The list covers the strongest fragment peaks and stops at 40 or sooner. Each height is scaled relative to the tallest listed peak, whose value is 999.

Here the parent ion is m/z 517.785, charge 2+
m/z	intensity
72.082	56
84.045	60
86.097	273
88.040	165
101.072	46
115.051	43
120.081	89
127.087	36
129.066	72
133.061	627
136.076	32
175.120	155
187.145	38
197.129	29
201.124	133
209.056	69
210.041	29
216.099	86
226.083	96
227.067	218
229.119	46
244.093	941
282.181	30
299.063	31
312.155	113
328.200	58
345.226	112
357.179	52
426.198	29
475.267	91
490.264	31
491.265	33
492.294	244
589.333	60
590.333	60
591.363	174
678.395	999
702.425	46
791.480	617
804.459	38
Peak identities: 175.120 -> y1+ +R; 345.226 -> y3+ +GL; 492.294 -> y4+ +F; 591.363 -> y5+ +V; 678.395 -> y6+ +S; 791.480 -> y7+ +I; 244.093 -> b2+ +DQ; 357.179 -> b3+ +I; 328.200 -> y3-NH3+; 475.267 -> y4-NH3+; 226.083 -> b2-H2O+; 227.067 -> b2-NH3+; 426.198 -> b4-H2O+; 88.040 -> a1+; 216.099 -> a2+; 201.124 -> int IS; 72.082 -> imm. V; 84.045 -> imm. Q-NH3; 86.097 -> imm. L/I; 101.072 -> imm. Q; 120.081 -> imm. F
Candidate: DQISVFGLR (secure, 99%)
Calculated monoisotopic mass: 1033.5556 Da
Intensity explained: 76%
Backbone bonds with an ion: 6 of 8
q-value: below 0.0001
Protein match: 40S ribosomal protein S24 (FUG_LOCUS542138, A0A2H3GRN3)
Protein's organism: Gibberella zeae
Order not shown by the fragments: D1-Q2, G7-L8

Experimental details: The sample under study is from Fusarium graminearum. Conditions of this sample: extract: stress granule-enriched fraction. The enzyme used for digestion was trypsin. Instrument for these spectra: Q Exactive.